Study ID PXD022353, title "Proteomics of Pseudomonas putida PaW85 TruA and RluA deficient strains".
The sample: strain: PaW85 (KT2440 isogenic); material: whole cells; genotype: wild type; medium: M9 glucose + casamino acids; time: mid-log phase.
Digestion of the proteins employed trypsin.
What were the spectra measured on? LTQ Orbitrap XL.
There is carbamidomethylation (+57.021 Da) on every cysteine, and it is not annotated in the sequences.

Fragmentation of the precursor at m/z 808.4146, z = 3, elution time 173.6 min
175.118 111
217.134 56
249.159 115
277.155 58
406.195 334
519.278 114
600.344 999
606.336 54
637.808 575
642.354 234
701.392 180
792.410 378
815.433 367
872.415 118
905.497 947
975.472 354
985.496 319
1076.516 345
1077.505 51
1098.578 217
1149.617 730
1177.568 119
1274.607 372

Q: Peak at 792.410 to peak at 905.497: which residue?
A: The gap equals 113.087 and corresponds to leucine or isoleucine (L/I), which has a residue mass of 113.084.

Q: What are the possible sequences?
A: IGQAVHWLPFPTTCNTPTQVR
Estimated confidence: 99%
Other possibilities: n/a

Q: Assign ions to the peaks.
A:
ion	m/z
y1	175.118
y5	600.344
y6	701.392
y7	815.433
y8	975.472
y9	1076.516
y10	1177.568
y11	1274.607
y11 2+	637.808
b6	606.336
b7	792.410
b8	905.497
b10	1149.617
Probably co-isolated: LYEIIIDDPAEVAR, charge 2, m/z 808.93; its peaks: b2 277.155, b3 406.195, b4 519.278, y6 642.354, y9 985.496, y10 1098.578